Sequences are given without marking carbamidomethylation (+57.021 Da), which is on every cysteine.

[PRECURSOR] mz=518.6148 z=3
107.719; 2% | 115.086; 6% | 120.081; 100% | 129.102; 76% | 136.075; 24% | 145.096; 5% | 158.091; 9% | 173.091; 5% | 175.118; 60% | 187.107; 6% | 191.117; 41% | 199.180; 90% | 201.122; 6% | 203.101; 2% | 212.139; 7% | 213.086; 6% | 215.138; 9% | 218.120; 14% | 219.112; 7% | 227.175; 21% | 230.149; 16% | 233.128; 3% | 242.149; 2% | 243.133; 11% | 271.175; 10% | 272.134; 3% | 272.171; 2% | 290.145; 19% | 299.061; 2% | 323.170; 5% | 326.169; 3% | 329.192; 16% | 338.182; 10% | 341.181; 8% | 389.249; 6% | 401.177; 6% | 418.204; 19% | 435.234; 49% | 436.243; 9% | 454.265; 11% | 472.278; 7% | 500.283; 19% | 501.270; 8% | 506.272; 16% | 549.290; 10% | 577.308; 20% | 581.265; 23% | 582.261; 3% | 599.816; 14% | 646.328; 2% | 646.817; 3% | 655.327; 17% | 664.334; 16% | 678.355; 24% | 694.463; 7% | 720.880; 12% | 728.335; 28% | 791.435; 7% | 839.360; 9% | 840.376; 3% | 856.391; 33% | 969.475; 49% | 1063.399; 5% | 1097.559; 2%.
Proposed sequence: LLETKLQFYQN(deam)R, 0.98
Chemical formula: C71H112N18O21
Calculated monoisotopic mass: 1552.8249 Da
Precursor mass error: -1.5 ppm
Matched intensity: 59%
Backbone bonds with an ion: 11 of 11
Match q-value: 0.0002
Peak labels: y1 (175.118); y2 (290.145); y3 (418.204); y4 (581.265); y5 (728.335); y6 (856.391); y7 (969.475); y8²⁺ (549.290); y9²⁺ (599.816); y10²⁺ (664.334); y11²⁺ (720.880); b2 (227.175); y1-NH3 (158.091); y2-H2O (272.134); y3-NH3 (401.177); y6-NH3 (839.360); y10-H2O²⁺ (655.327); a2 (199.180); internal-TK-H2O (212.139); internal-LE-CO (215.138); internal-TK (230.149); internal-LQ (242.149); internal-LE (243.133); internal-LETK (472.278); F immonium (120.081); Y immonium (136.075)

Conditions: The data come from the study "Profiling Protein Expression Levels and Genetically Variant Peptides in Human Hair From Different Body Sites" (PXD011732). This one is from Homo sapiens. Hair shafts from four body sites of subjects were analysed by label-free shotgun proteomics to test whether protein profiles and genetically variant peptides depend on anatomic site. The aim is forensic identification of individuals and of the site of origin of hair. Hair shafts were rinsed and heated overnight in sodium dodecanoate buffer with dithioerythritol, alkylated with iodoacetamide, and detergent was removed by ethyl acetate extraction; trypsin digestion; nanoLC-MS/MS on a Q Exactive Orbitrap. The proteins had been digested by trypsin. Instrument: Q Exactive, HCD.